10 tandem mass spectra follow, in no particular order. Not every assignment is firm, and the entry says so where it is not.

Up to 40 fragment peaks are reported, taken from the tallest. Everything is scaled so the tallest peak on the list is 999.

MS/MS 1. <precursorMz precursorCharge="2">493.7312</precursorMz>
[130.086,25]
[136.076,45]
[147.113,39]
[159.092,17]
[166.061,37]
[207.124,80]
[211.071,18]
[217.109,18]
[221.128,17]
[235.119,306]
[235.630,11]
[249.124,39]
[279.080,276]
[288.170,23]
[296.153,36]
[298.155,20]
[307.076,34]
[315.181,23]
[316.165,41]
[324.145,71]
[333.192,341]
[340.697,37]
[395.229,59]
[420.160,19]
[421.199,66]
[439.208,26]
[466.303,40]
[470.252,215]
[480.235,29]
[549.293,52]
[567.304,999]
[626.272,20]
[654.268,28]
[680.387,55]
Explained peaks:
y4: 567.304
y2: 333.192
internal PH: 235.119
a2: 279.080
y3: 470.252
internal PH-CO: 207.124
internal HW: 324.145
internal PHW: 421.199
y5: 680.387
y4-H2O: 549.293
immonium Y: 136.076
y2-NH3: 316.165
y1: 147.113
y5++: 340.697
internal HW-CO: 296.153
b2: 307.076
b5: 654.268
y1-NH3: 130.086
y2-H2O: 315.181
a5: 626.272
b3: 420.160
immonium W: 159.092
First choice: C[Pyro-carbamidomethyl]YLPHWK - 0.75
Observed mass: 985.448 Da

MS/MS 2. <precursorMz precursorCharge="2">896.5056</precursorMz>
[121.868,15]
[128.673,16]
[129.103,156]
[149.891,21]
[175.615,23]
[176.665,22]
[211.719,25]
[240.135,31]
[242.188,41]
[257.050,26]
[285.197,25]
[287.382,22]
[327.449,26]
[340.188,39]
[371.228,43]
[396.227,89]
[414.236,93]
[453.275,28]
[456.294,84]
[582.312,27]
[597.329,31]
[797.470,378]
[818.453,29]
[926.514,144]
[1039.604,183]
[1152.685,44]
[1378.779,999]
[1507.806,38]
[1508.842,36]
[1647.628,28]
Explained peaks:
y13: 1378.779
a2: 129.103
b4: 414.236
b4-H2O: 396.227
internal EPL: 340.188
y14: 1507.806
y15++: 818.453
b3: 285.197
First choice: GVKEPLPPVPLSGM[Oxidation]LNK - 0.30
Observed mass: 1790.997 Da

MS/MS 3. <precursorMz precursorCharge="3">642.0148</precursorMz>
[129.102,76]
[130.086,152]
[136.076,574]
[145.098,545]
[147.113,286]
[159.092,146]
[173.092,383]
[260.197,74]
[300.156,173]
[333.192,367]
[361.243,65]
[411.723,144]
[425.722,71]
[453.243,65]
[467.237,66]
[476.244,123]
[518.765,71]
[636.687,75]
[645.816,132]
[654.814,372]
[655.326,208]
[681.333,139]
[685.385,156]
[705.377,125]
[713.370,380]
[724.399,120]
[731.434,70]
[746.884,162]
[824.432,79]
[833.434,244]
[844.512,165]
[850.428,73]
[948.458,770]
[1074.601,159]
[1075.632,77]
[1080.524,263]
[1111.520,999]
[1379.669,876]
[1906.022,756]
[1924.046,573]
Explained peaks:
b12: 1379.669
b6: 713.370
b11++: 654.814
y1: 147.113
b9: 1080.524
internal LDA: 300.156
y8: 844.512
b13++: 746.884
y10: 1074.601
y1-NH3: 130.086
immonium W: 159.092
b12-H2O++: 681.333
b11-H2O++: 645.816
b8++: 476.244
y1-H2O: 129.102
y2: 260.197
b7: 850.428
b7++: 425.722
y7: 731.434
b8-H2O++: 467.237
y3: 361.243
First choice: AW[Dioxidation]ARPVHTELDALATLK - 0.80
Observed mass: 1923.023 Da

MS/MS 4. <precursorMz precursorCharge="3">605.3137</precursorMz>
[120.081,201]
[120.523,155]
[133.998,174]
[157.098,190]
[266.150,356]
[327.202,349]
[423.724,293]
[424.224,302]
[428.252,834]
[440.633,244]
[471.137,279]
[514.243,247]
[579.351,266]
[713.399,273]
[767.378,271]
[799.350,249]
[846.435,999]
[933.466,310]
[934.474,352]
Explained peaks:
y8: 846.435
y4: 428.252
internal PPA: 266.150
y9 isotope: 934.474
y9: 933.466
y8++ isotope: 424.224
y8++: 423.724
b7: 767.378
internal PPAILS: 579.351
immonium F: 120.081
y3-H2O++: 157.098
First choice: EMQPPAILSPFSSPPSK picked at isotope +1 - 0.90
Observed mass: 1812.919 Da (M+1 peak)

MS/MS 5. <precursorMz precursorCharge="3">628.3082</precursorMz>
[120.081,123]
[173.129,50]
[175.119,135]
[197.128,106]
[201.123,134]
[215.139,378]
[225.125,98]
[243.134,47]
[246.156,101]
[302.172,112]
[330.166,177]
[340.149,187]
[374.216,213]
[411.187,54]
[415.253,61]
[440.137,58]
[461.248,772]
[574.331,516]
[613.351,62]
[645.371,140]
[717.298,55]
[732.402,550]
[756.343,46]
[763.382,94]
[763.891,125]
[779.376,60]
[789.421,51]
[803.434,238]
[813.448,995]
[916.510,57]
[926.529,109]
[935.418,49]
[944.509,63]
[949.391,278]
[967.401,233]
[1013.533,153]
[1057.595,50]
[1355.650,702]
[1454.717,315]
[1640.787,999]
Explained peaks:
y17: 1640.787
y5: 461.248
y14: 1355.650
y8: 732.402
y6: 574.331
a2: 215.139
y15: 1454.717
b9-H2O: 949.391
y9: 803.434
b9: 967.401
y4: 374.216
b3-H2O: 340.149
a3: 330.166
y7: 645.371
y1: 175.119
internal LS: 201.123
y2: 246.156
b2-H2O: 225.125
y16++: 763.382
internal STND[Cation:Na]: 440.137
y10: 916.510
b4-H2O: 411.187
internal LS-CO: 173.129
b2: 243.134
First choice: EIDAVSTNDIASALSGAAR with a sodium ion in place of a proton (+21.982 Da); the site is not settled - 0.90
From protein: Cytochrome b-c1 complex subunit 2, mitochondrial-like (LOC113496410, A0A7E5VSY1)
Protein positions: 400-418
Species: Trichoplusia ni
Observed mass: 1881.903 Da

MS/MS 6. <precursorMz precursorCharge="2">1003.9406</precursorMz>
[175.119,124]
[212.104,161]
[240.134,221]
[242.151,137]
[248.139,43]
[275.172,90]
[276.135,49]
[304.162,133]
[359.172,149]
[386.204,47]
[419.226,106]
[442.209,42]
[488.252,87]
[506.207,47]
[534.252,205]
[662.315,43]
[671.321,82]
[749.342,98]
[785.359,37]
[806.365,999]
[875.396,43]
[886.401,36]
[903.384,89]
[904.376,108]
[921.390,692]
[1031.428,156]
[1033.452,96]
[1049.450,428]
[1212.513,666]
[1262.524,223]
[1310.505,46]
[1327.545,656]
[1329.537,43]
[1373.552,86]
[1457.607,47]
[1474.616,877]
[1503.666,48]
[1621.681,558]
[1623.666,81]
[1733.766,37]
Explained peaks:
y7: 806.365
y12: 1474.616
y8: 921.390
y10: 1212.513
y11: 1327.545
y13: 1621.681
y9: 1049.450
b3-H2O: 240.134
y4: 534.252
internal IQ: 242.151
y2: 304.162
y1: 175.119
y6: 749.342
y8-H2O: 903.384
internal QF: 276.135
b4: 386.204
y11-NH3: 1310.505
y5: 662.315
internal QF-CO: 248.139
First choice: GSIQFFDYQN[Deamidated]GSQTEER - 0.99
From protein: LOW QUALITY PROTEIN: patronin-like (LOC113493110, A0A7E5VEM0)
Protein positions: 563-579
Species: Trichoplusia ni
Observed mass: 2005.867 Da

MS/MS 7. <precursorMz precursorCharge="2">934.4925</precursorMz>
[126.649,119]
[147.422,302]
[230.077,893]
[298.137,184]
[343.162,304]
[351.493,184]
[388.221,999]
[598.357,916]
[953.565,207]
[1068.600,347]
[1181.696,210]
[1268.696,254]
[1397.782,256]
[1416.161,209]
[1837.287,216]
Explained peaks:
y4: 388.221
y6: 598.357
b2: 230.077
y10: 1068.600
b3: 343.162
y13: 1397.782
y12: 1268.696
y11: 1181.696
y9: 953.565
First choice: DNIQESLN[Deamidated]NLKPLPGSK - 0.85 / DNIQESLNN[Deamidated]LKPLPGSK - 0.10
Same sequence; the site is what is uncertain.
Observed mass: 1866.970 Da

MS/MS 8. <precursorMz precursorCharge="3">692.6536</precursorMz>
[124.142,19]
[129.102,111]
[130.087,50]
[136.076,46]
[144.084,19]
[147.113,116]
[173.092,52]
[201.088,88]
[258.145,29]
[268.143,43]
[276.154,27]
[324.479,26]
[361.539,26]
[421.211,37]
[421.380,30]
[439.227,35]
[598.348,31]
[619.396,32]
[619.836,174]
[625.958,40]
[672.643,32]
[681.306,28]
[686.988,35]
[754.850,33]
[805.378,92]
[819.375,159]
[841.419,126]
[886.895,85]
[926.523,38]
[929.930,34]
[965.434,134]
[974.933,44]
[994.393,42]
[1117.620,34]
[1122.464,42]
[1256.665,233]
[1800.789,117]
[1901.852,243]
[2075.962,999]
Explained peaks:
parent: 2075.962
b14++: 819.375
b16++: 965.434
b7: 841.419
b15: 1800.789
y1: 147.113
y1-H2O: 129.102
b2: 201.088
a2: 173.092
y1-NH3: 130.087
immonium Y: 136.076
y9: 1122.464
y8: 994.393
y15+++: 625.958
b7++: 421.211
y3: 439.227
parent-NH3+++: 686.988
y15-NH3++: 929.930
b13++: 754.850
y2-H2O: 258.145
y2: 276.154
First choice: AEQIRDQIQETSSEYEK with a sodium ion in place of a proton (+21.982 Da) (unlocalised) - 0.90
Observed mass: 2074.939 Da

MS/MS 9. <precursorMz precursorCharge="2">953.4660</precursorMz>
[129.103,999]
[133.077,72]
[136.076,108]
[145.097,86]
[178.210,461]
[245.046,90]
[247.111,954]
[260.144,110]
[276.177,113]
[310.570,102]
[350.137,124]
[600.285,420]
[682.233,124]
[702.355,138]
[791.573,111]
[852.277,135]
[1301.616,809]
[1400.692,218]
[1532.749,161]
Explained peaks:
y2: 247.111
b11: 1301.616
b5: 600.285
b12: 1400.692
b3: 350.137
internal MK: 260.144
immonium Y: 136.076
First choice: DAYIHPQFITDVMKPM - 0.90
Observed mass: 1904.917 Da

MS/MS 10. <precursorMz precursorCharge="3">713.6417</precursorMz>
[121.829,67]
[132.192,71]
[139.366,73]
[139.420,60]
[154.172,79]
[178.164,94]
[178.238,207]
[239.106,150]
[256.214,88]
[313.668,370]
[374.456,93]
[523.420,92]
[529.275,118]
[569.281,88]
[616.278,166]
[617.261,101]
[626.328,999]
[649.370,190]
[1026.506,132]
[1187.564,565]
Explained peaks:
y5: 626.328
y5++: 313.668
y4: 529.275
First choice: M[Oxidation]MSAMANNQTNSSQPPEQR picked at isotope +1 - 0.20 / MM[Oxidation]SAMANNQTNSSQPPEQR picked at isotope +1 - 0.20 / MMSAM[Oxidation]ANNQTNSSQPPEQR picked at isotope +1 - 0.15
Same sequence; the site is what is uncertain.
Observed mass: 2137.903 Da (M+1 peak)

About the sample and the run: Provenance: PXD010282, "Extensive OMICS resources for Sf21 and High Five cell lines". Organisms in this study: Spodoptera frugiperda and Trichoplusia ni. Digested with trypsin. Fragment peaks have been charge-reduced to 1+ wherever their charge could be determined.